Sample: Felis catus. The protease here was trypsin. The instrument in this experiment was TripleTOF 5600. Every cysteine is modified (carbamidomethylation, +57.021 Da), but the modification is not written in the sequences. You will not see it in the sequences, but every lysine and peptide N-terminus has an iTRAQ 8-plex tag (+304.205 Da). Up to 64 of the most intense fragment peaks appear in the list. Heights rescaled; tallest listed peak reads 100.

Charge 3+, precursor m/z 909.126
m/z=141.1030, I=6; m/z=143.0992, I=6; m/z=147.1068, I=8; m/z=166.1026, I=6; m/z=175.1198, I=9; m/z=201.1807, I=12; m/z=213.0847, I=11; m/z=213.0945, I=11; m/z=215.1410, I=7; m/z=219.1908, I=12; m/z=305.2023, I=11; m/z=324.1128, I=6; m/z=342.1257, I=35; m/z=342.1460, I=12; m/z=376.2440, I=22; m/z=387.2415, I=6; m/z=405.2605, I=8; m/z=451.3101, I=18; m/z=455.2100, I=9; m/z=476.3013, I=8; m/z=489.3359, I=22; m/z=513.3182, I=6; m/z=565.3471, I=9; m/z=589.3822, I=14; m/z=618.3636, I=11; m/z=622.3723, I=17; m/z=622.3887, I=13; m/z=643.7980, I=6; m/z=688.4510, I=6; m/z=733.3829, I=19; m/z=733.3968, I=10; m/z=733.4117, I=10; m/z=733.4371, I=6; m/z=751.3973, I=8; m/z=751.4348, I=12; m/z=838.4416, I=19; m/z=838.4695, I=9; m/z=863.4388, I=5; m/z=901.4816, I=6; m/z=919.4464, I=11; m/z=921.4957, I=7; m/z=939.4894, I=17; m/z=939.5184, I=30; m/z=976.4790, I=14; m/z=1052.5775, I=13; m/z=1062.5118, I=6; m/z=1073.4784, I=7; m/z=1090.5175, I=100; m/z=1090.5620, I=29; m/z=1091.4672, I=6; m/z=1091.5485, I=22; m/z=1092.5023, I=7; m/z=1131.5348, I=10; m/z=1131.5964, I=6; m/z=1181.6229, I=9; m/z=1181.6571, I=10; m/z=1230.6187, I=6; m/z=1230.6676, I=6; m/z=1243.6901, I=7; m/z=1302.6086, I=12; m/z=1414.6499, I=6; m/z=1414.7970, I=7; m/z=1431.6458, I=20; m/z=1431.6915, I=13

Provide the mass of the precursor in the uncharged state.
2724.356 Da. Working: subtract the proton mass 1.00728 from the m/z, then multiply by 3.

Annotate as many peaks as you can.
451.3101 y1
565.3471 y2
622.3887 y3
751.4348 y4
838.4695 y5
939.5184 y6
1052.5775 y7
1181.6229 y8
376.2440 b1
489.3359 b2
618.3636 b3
733.3968 b4
919.4464 b6
976.4790 b7
1090.5175 b8
1302.6086 b10
1431.6458 b11
733.4117 y4-H2O
921.4957 y6-H2O
1073.4784 b8-NH3
1414.6499 b11-NH3
213.0847 int PD
342.1257 int PDE
455.2100 int PDEI

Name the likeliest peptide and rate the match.
AIEDEGGNPDEIEITSEGNK (high, 99%)

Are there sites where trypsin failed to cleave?
Missed cleavages: none.